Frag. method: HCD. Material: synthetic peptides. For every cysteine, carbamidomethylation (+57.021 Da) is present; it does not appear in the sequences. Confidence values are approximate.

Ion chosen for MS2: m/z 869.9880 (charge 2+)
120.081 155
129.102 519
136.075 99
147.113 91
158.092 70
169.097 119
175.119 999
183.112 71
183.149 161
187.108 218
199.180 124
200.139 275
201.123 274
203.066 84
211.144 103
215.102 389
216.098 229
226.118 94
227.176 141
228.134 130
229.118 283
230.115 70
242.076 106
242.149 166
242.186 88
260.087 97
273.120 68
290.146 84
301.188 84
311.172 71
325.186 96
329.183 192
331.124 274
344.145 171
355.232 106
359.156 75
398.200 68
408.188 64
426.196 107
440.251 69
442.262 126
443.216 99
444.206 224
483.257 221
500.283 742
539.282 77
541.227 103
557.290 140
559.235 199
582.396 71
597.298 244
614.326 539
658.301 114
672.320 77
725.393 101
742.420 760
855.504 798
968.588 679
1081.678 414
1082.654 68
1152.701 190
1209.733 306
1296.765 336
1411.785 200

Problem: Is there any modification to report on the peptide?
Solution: No, none to report.

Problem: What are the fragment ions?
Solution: 175.119 y(1); 290.146 y(2); 500.283 y(4); 614.326 y(5); 742.420 y(6); 855.504 y(7); 968.588 y(8); 1081.678 y(9); 1152.701 y(10); 1209.733 y(11); 1296.765 y(12); 1411.785 y(13); 215.102 b(2); 443.216 b(4); 658.301 b(7); 158.092 y(1)-NH3; 273.120 y(2)-NH3; 483.257 y(4)-NH3; 597.298 y(5)-NH3; 725.393 y(6)-NH3; 187.108 a(2); 183.149 PI-CO internal; 199.180 LL-CO internal; 201.123 DL-CO internal; 203.066 DS internal; 211.144 PI internal; 216.098 SGA internal; 227.176 LL internal; 229.118 DL internal; 242.076 DSG-H2O internal; 242.149 GAL internal; 242.186 IK internal; 260.087 DSG internal; 325.186 NPI internal; 329.183 SGAL internal; 331.124 DSGA internal; 344.145 DLD internal; 355.232 GALL internal

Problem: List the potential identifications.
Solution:
  VDLDSGALLIKNPIDR: 0.99

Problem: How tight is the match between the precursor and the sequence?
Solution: Expected m/z 869.9885; deviation -0.6 ppm.

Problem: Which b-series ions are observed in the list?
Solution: b2, b4 and b7.

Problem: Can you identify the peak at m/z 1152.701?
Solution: m/z 1152.701 is identified as y(10), representing the last 10 residues (ALLIKNPIDR), charge 1+.